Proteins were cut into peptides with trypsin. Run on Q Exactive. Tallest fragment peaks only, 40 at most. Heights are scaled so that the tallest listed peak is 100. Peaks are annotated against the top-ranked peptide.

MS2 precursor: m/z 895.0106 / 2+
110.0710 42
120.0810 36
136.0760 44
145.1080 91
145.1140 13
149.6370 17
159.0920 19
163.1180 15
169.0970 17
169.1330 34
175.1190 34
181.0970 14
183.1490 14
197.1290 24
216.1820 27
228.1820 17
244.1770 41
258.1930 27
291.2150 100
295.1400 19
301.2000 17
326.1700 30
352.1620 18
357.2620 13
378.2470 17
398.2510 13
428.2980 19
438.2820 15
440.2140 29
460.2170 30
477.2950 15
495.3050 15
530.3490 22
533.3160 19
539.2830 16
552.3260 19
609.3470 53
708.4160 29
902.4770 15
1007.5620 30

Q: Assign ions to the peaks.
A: {"120.0810": "F immonium", "145.1080": "cleaved tag", "216.1820": "a1+", "244.1770": "b1+", "291.2150": "y1+", "326.1700": "int(PVE)", "438.2820": "y2+", "440.2140": "int(PVEN)", "477.2950": "y3-H2O+", "495.3050": "y3+", "539.2830": "int(PVENV)", "552.3260": "y4+", "609.3470": "y5+", "708.4160": "y6+", "1007.5620": "y9+"}

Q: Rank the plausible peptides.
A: [iTRAQ4plex]-VPVENVLGEVGGGFK[iTRAQ4plex] [99%]

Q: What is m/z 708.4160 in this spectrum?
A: The signal at m/z 708.4160 is annotated y6+: the last 6 residues (VGGGFK), charge 1+.

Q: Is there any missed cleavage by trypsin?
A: The peptide contains none.